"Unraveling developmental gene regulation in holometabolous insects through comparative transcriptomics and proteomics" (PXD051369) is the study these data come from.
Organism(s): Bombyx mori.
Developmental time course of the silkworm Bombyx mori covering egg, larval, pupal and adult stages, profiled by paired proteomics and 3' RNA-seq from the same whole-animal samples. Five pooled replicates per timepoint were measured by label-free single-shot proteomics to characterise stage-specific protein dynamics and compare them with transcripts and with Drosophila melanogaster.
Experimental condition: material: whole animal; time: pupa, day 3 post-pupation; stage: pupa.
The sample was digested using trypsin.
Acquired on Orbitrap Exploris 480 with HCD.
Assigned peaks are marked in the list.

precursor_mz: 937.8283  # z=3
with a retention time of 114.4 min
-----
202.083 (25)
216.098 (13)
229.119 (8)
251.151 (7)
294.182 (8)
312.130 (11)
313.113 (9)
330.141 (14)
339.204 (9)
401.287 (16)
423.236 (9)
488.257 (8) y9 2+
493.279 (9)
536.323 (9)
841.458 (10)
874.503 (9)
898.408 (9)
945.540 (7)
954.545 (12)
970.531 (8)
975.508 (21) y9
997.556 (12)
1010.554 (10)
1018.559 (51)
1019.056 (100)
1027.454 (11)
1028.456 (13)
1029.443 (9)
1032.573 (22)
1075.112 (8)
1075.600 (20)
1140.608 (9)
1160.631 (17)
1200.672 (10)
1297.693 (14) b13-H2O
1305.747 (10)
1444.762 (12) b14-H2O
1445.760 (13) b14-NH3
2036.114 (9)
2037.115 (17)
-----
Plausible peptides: {"ILHNPLEGDVGAVFGLGFPPFTGGPFR": "60%", "another sequence or form": "40%"}
Measured neutral mass: 2810.463 Da